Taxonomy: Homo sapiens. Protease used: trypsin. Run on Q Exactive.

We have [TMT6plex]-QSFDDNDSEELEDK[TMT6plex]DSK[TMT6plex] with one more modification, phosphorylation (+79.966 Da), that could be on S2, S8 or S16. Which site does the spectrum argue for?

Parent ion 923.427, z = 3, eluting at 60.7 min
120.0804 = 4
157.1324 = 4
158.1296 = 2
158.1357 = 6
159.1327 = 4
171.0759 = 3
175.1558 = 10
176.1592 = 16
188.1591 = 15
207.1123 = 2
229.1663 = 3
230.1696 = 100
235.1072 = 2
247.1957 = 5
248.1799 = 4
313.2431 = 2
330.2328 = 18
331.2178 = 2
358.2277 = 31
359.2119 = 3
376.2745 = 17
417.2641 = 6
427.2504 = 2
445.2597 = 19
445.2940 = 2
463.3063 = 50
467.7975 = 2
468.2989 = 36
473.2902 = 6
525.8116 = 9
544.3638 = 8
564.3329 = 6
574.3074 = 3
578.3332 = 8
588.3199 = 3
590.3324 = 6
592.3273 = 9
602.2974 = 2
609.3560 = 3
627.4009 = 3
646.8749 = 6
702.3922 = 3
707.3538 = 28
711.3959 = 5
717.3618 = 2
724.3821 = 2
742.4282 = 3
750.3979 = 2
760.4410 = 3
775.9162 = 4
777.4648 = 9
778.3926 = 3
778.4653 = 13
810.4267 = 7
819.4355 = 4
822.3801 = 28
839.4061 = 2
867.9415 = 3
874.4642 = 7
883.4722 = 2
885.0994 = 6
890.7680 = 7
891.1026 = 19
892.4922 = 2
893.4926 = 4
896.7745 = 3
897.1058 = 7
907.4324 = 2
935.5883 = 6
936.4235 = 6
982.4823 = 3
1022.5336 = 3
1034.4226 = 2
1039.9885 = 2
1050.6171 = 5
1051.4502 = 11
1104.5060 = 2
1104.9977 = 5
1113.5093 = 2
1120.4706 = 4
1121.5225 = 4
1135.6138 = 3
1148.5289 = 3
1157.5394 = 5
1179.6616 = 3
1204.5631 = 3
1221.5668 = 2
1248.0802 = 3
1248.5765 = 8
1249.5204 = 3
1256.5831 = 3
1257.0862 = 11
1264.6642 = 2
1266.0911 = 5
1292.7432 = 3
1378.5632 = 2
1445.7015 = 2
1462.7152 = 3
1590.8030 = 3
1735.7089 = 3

Agreement with b2 at 445.2597, b4 at 707.3538 and b5 at 822.3801 is found for S8 but not for S2. Checked against y2 at 463.3063, y4 2+ at 468.2989 and y5 2+ at 525.8116: S8 fits, no fit for S16. The answer is S8, corresponding to [TMT6plex]-QSFDDNDS[Phospho]EELEDK[TMT6plex]DSK[TMT6plex].

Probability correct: 0.99
Assigned peaks:
m/z 376.2745: y1
m/z 463.3063: y2
m/z 578.3332: y3
m/z 935.5883: y4
m/z 468.2989: y4 2+
m/z 1050.6171: y5
m/z 525.8116: y5 2+
m/z 1179.6616: y6
m/z 590.3324: y6 2+
m/z 1292.7432: y7
m/z 646.8749: y7 2+
m/z 711.3959: y8 2+
m/z 775.9162: y9 2+
m/z 358.2277: b1
m/z 445.2597: b2
m/z 592.3273: b3
m/z 707.3538: b4
m/z 822.3801: b5
m/z 936.4235: b6
m/z 1051.4502: b7
m/z 445.2940: y2-H2O
m/z 702.3922: y8-H2O 2+
m/z 810.4267: y10-H3PO4 2+
m/z 867.9415: y11-H3PO4 2+
m/z 982.4823: y13-H3PO4 2+
m/z 1039.9885: y14-H3PO4 2+
m/z 427.2504: b2-H2O
m/z 1034.4226: b7-NH3
m/z 1120.4706: b8-H3PO4
m/z 1249.5204: b9-H3PO4
m/z 1378.5632: b10-H3PO4
m/z 1735.7089: b13-H3PO4
m/z 1104.5060: b15-H3PO4 2+
m/z 330.2328: a1
m/z 417.2641: a2
m/z 564.3329: a3
m/z 890.7680: parent-H3PO4 3+
m/z 207.1123: internal SF-CO
m/z 235.1072: internal SF
m/z 473.2902: internal DK[TMT6plex]
m/z 588.3199: internal DK[TMT6plex]D
m/z 717.3618: internal EDK[TMT6plex]D
m/z 120.0804: immonium F
m/z 230.1696: cleaved tag
m/z 891.1026: parent-H3PO4 3+ 13C